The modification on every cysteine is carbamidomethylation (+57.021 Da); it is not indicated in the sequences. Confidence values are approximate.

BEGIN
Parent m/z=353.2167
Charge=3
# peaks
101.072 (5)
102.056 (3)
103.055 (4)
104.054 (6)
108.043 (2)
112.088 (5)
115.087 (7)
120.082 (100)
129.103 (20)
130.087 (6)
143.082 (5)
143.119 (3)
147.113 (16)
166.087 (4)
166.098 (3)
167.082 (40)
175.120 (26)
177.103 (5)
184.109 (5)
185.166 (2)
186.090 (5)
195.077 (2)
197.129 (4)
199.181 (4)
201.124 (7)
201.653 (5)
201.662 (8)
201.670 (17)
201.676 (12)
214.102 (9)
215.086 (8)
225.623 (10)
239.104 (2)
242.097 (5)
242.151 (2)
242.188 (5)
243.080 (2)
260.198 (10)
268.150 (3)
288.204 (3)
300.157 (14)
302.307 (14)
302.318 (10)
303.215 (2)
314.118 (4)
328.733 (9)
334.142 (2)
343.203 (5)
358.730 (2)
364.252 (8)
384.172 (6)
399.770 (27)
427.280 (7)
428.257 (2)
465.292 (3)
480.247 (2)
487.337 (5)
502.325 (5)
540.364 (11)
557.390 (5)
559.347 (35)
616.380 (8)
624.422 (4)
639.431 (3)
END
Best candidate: QMAAVLLRR
Conf.: 0.99
PTMs: none
Protein match: Importin 5 (IPO5, A0ABI0P597)
Organism: Bos taurus
Marked peaks: 101.072 is a1, 104.054 is imm(M), 112.088 is imm(R-17), 175.120 is y1, 242.097 is b2-18, 242.151 is int. AAV, 243.080 is b2-17, 314.118 is b3-17, 328.733 is y5(2+), 364.252 is y6(2+), 384.172 is b4-18, 399.770 is y7(2+), 427.280 is y3-17, 465.292 is y8(2+), 540.364 is y4-17, 557.390 is y4, 639.431 is y5-17

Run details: Material from Bos taurus was analysed. Protease used: trypsin. The experiment used Q Exactive as its mass spectrometer.